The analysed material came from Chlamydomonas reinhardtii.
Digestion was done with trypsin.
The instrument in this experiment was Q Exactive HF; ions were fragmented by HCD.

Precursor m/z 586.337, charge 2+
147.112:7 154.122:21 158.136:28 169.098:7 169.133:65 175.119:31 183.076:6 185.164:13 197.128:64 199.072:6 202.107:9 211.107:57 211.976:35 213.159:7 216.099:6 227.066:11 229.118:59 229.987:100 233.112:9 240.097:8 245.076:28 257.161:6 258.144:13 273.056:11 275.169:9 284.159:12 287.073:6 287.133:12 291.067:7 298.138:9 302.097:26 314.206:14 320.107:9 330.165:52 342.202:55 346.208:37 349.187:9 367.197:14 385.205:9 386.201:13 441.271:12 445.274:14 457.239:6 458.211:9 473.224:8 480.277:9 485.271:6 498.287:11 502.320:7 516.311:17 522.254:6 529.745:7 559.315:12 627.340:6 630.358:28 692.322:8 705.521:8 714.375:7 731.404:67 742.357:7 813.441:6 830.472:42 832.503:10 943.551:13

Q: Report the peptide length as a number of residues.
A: Residues: 11.

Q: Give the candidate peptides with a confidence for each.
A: (+42.01)-SVLVSQAVAQK
Posterior probability: 99%

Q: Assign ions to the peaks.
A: 147.112 y1, 211.107 b2-H2O, 229.118 b2, 257.161 y2-H2O, 258.144 y2-NH3, 275.169 y2, 287.133 int(SQA), 314.206 a3, 342.202 b3, 346.208 y3, 386.201 int(VSQA), 441.271 b4, 445.274 y4, 516.311 y5, 627.340 y6-NH3, 714.375 y7-NH3, 731.404 y7, 813.441 y8-NH3, 830.472 y8, 943.551 y9

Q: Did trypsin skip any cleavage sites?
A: There are none.

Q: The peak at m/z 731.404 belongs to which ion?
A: m/z 731.404 is identified as y7, representing the last 7 residues (SQAVAQK), charge 1+.

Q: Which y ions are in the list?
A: y1, y2, y3, y4, y5, y7, y8 and y9.